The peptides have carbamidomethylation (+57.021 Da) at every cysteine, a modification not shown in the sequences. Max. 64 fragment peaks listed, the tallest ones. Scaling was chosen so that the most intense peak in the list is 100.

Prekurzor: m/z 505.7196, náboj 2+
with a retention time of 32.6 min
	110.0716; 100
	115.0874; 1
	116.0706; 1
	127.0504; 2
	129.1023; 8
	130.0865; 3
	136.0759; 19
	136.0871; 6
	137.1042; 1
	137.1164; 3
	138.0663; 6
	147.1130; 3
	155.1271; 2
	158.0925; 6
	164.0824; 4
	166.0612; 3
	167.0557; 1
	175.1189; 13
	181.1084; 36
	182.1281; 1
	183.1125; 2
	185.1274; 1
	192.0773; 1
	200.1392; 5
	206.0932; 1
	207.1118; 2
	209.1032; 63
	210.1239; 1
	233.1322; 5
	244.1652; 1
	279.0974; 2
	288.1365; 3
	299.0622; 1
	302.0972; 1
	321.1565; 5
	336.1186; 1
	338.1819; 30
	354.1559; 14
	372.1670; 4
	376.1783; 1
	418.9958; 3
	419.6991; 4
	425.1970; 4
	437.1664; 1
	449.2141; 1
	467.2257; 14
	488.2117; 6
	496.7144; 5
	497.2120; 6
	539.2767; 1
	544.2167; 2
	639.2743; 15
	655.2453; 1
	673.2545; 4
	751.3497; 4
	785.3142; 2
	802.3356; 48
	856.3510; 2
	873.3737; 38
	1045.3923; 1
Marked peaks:
175.1189	y1 +R
338.1819	y2 +Y
467.2257	y3 +Q(deam)
639.2743	y5 +GD
802.3356	y6 +Y
873.3737	y7 +A
209.1032	b2 +HA
372.1670	b3 +Y
544.2167	b5 +GD
673.2545	b6 +Q(deam)
158.0925	y1-NH3
321.1565	y2-NH3
449.2141	y3-H2O
785.3142	y6-NH3
856.3510	y7-NH3
354.1559	b3-H2O
206.0932	b4-H2O 2+
655.2453	b6-H2O
181.1084	a2
496.7144	precursor-H2O 2+
497.2120	precursor-NH3 2+
302.0972	int(GDQ(deam))
336.1186	int(YGD)
110.0716	Imm-H
136.0759	Imm-Y
Likeliest peptide: HAYGDQ(deam)YR, almost certain
PTMs: deamidation on Q6; Elemental formula: C44H59N13O15; Calculated monoisotopic mass: 1009.4254 Da; Explained intensity: 82%; Cleavages seen: 6 of 7; Observed mass: 1009.425 Da; Order not fixed by the main ion series: G4-D5

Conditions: The origin of the sample is Homo sapiens. Sample details: material: prostate tissue, formalin-fixed paraffin-embedded; method: Super-SILAC spike-in standard, SAX fractionation, Q Exactive; extract: whole cell protein extract, FASP digest. Enzyme used for proteolysis: trypsin. Tandem mass spectra were obtained by HCD.